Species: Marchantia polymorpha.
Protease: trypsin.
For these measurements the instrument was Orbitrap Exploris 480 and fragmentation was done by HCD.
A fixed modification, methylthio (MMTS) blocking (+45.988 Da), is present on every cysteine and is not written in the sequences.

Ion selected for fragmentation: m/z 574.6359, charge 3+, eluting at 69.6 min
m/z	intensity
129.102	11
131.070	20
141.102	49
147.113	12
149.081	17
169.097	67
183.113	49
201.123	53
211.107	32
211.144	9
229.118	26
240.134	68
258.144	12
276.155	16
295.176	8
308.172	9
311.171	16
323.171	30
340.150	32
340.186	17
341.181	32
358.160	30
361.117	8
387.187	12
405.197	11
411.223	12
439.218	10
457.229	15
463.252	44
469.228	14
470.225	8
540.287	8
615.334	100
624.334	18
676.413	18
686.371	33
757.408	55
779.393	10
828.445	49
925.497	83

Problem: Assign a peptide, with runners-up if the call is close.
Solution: EVEVPAATPAAAPLEEK
How sure: almost certain

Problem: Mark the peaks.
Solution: 129.102 = y1-H2O; 141.102 = internal-PA-CO; 147.113 = y1; 169.097 = internal-PA; 201.123 = a2; 211.107 = b2-H2O; 211.144 = internal-PL; 229.118 = b2; 240.134 = internal-PAA; 258.144 = y2-H2O; 276.155 = y2; 308.172 = y5++; 311.171 = internal-PAAA; 340.150 = b3-H2O; 340.186 = internal-PLE; 341.181 = internal-PAAT; 358.160 = b3; 387.187 = y3-H2O; 405.197 = y3; 411.223 = internal-APLE; 439.218 = b4-H2O; 457.229 = b4; 463.252 = y9++; 469.228 = internal-PLEE; 540.287 = y11-H2O++; 615.334 = y5; 624.334 = y13-H2O++; 686.371 = y6; 757.408 = y7; 779.393 = b8-H2O; 828.445 = y8; 925.497 = y9